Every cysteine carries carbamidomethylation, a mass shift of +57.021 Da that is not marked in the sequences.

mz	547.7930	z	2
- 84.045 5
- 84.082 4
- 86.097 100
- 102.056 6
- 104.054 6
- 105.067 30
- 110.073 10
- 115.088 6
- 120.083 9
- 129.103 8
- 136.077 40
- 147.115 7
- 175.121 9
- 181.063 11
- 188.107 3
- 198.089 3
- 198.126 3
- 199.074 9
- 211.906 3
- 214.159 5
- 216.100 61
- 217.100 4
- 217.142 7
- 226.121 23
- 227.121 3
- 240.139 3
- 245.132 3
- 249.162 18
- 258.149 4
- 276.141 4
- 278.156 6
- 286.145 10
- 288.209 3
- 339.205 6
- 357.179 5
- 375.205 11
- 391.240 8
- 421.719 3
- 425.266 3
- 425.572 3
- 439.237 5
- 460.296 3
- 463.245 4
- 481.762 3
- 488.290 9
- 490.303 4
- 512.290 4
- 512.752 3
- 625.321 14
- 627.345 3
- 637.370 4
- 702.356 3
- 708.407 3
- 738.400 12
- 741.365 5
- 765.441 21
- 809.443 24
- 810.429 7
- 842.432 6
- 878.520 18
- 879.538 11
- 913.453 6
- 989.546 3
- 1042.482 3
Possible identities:
  DGIALWYTR	almost certain
Mods: none; Calculated mass: 1093.5556 Da; Error: +14.4 ppm; Intensity explained: 36%; Backbone bonds with an ion: 5 of 8; Protein match: Vesicular integral-membrane protein VIP36 (LMAN2, Q12907); Location: 131-139; Precursor neutral mass: 1093.571 Da
Ion assignments: imm(L/I) at 86.097, imm(Y) at 136.077, y1 at 175.121, a3 at 258.149, b3 at 286.145, b4 at 357.179, y3 at 439.237, internal-LWY at 463.245, y8-NH3^2+ at 481.762, y4 at 625.321, y5 at 738.400, y6 at 809.443

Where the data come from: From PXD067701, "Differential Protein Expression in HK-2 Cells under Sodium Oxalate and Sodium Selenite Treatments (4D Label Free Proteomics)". The specimen is from Homo sapiens. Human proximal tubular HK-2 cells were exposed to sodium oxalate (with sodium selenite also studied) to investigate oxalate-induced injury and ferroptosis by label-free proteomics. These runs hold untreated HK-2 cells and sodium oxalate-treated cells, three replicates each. Experimental condition: strain: HK-2; material: cells. The digest was prepared with trypsin. Recorded with HCD fragmentation (instrument: Q Exactive).